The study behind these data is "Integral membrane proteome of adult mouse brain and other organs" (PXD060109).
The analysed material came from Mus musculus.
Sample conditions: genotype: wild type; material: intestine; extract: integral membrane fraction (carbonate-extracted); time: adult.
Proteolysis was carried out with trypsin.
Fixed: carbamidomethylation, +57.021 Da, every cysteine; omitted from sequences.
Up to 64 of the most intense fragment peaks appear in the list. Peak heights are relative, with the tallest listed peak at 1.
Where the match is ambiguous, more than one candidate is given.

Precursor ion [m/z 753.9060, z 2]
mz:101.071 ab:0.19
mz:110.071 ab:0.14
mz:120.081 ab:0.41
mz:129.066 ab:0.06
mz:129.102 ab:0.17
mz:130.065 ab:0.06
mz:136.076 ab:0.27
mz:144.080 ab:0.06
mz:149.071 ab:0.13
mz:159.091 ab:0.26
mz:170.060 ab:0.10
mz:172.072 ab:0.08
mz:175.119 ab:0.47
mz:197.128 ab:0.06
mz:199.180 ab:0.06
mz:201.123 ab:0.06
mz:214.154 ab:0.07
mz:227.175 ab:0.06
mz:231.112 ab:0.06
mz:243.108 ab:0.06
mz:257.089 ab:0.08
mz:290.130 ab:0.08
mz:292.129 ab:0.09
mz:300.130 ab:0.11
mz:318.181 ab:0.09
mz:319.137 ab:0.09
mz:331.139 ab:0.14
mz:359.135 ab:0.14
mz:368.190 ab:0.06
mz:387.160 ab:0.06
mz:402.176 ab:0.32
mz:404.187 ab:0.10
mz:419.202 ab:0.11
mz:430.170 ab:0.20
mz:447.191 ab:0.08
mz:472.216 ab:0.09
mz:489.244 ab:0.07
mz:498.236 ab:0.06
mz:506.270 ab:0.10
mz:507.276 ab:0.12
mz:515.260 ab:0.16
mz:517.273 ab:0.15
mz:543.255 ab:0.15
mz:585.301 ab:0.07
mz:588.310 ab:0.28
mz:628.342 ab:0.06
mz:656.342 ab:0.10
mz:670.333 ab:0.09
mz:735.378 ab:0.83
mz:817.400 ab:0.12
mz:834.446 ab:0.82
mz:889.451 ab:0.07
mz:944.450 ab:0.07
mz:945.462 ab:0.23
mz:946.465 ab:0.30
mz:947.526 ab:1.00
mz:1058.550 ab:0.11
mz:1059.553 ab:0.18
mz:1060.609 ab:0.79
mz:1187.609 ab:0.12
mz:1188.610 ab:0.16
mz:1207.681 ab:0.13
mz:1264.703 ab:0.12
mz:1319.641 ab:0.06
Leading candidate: AGNGFLLVFAINDR
Chance of being right: 0.99
Mods: none
Calculated mass: 1505.7991 Da
Matched intensity: 57%
Bonds covered: 11 of 13
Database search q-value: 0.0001
Source protein: Ras-related protein R-Ras (Rras, P10833)
Residues: 100-113
Taxon: Mus musculus
Measured neutral mass: 1505.797 Da
Peak annotations: 101.071 = a2, 120.081 = F immonium, 129.066 = b2, 172.072 = int GN, 175.119 = y1, 199.180 = int LL-CO, 227.175 = int LL, 243.108 = b3, 300.130 = b4, 318.181 = int GFL, 319.137 = int NGF, 387.160 = y3-NH3, 404.187 = y3, 430.170 = b5-NH3, 517.273 = y4, 543.255 = b6-NH3, 588.310 = y5, 656.342 = b7-NH3, 735.378 = y6, 834.446 = y7, 947.526 = y8, 1060.609 = y9, 1207.681 = y10, 1264.703 = y11